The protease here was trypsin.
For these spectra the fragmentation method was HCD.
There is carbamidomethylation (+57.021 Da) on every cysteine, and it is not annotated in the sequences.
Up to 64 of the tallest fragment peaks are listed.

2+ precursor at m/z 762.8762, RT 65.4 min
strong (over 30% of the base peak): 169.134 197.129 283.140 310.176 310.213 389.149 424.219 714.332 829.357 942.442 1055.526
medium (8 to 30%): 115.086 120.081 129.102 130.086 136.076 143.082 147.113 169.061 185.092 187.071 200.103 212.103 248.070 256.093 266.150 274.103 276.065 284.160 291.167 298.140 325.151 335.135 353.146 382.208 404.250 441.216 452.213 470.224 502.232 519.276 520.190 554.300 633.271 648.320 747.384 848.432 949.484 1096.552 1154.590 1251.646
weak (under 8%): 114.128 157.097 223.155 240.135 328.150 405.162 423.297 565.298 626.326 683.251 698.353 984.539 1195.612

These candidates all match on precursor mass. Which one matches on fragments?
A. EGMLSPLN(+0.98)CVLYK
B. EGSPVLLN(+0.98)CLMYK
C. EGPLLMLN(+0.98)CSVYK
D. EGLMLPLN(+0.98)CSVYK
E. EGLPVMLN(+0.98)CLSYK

B, that is, EGSPVLLN(+0.98)CLMYK. The matched b and y ions number 4 for A, 15 for B, 4 for C, 4 for D and 4 for E.

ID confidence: near certain
Fragment matches: 129.102 = y1-H2O; 130.086 = y1-NH3; 136.076 = Y immonium; 147.113 = y1; 157.097 = SP-CO internal; 169.061 = b2-H2O; 169.134 = PV-CO internal; 185.092 = SP internal; 187.071 = b2; 197.129 = PV internal; 248.070 = N(+0.98)C-CO internal; 256.093 = b3-H2O; 266.150 = SPV-H2O internal; 274.103 = b3; 276.065 = N(+0.98)C internal; 284.160 = SPV internal; 310.176 = y2; 310.213 = PVL internal; 353.146 = b4-H2O; 389.149 = LN(+0.98)C internal; 405.162 = CLM internal; 423.297 = PVLL internal; 441.216 = y3; 452.213 = b5-H2O; 470.224 = b5; 502.232 = LLN(+0.98)C internal; 520.190 = N(+0.98)CLM internal; 554.300 = y4; 565.298 = b6-H2O; 626.326 = y10^2; 698.353 = y12^2; 714.332 = y5; 829.357 = y6; 942.442 = y7; 1055.526 = y8; 1154.590 = y9; 1251.646 = y10